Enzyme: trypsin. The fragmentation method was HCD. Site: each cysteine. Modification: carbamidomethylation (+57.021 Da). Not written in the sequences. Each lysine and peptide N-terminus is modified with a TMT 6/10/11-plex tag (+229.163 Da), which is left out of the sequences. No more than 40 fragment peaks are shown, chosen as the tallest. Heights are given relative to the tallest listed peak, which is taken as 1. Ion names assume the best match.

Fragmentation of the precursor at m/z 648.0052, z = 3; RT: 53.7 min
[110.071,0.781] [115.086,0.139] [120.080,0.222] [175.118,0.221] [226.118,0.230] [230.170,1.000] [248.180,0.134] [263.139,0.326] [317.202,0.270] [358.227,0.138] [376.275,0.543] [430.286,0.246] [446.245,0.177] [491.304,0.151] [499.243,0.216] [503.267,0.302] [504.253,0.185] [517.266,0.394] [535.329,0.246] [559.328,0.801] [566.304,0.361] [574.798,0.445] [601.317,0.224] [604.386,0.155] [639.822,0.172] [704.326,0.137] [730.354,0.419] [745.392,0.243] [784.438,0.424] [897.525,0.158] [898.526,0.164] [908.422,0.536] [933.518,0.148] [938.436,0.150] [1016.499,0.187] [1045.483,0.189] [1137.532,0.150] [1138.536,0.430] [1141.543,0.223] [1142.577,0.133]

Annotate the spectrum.
175.118,y1 +R
504.253,y5
704.326,y7 +AE
908.422,y9 +GF
1045.483,y10 +H
446.245,b2 +DT
559.328,b3 +L
784.438,b5 +PQ
897.525,b6 +L
1141.543,y11-NH3
317.202,a1
110.071,immonium H
120.080,immonium F
230.170,whole tag
898.526,b6+i

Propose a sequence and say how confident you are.
DTLPQLHGFAEGSGQR
Est. probability: 0.99

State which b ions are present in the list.
b2, b3, b5 and b6.